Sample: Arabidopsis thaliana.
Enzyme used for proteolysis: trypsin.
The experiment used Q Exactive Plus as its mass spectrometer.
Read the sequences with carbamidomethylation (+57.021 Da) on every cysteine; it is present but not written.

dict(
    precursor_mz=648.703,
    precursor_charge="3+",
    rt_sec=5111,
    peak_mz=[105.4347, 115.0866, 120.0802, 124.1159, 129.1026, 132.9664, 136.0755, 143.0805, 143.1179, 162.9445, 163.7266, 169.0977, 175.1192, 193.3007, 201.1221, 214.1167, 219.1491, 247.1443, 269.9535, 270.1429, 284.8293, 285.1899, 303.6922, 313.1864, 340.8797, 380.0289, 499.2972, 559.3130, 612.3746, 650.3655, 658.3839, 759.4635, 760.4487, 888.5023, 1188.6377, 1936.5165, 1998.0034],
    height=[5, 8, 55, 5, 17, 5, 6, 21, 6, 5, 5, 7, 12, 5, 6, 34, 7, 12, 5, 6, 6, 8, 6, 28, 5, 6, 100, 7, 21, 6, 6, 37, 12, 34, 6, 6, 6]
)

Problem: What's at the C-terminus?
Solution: The residue is arginine (R).

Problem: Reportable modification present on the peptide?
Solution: No, none to report.

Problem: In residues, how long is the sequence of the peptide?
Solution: 18 residues in total.

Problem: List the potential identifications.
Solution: AAAVVFVVDALEFLPNIR
Confidence in the match: very strong, 99%

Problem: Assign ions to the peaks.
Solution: 175.1192 [y1], 499.2972 [y4], 612.3746 [y5], 759.4635 [y6], 888.5023 [y7], 143.0805 [b2], 214.1167 [b3], 313.1864 [b4], 559.3130 [b6], 658.3839 [b7], 115.0866 [a2], 285.1899 [a4], 219.1491 [int(VF-CO)], 247.1443 [int(VF)], 120.0802 [Imm-F]

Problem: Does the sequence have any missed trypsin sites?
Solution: Zero.